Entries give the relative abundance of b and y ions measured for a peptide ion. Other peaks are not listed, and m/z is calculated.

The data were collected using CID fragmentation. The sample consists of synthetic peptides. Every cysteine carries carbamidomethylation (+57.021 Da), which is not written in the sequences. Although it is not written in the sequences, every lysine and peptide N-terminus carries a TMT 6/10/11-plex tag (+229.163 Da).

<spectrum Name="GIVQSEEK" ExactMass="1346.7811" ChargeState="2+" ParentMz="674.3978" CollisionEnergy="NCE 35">
<productMz>948.520 400.276 505.318 721.393 627.403 499.344 376.276 849.452 843.477 972.520 287.192 634.361 714.435 1061.604</productMz>
<relInt>100 97 81 81 77 71 68 68 65 55 45 29 19 19</relInt>
<annotation>"y6" "b2" "y2" "y4" "b4" "b3" "y1" "y5" "b6" "b7" "b1" "y3" "b5" "y7"</annotation>
</spectrum>

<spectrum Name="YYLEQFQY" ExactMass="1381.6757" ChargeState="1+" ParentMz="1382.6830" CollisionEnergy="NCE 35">
<productMz>1201.609 926.482 1073.551 798.424 669.381 556.297 393.234 990.457</productMz>
<relInt>100 85 85 60 25 24 4 2</relInt>
<annotation>"b7" "b5" "b6" "b4" "b3" "b2" "b1" "y7"</annotation>
</spectrum>

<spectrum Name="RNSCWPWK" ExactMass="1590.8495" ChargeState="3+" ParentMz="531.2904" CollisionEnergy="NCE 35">
<productMz>659.408 467.232 376.276 330.208 562.355 515.758 374.192 933.456 608.798 503.263 747.377 845.487 294.177 423.247 587.346 250.661 386.271 1092.550 188.642 193.639</productMz>
<relInt>100 57 43 37 35 27 25 13 12 10 7 7 5 5 4 3 2 2 1 1</relInt>
<annotation>"y3" "b5^2" "y1" "y3^2" "y2" "b6^2" "b4^2" "b5" "b7^2" "y5^2" "b4" "y4" "b3^2" "y4^2" "b3" "b2^2" "b1" "y6" "y1^2" "b1^2"</annotation>
</spectrum>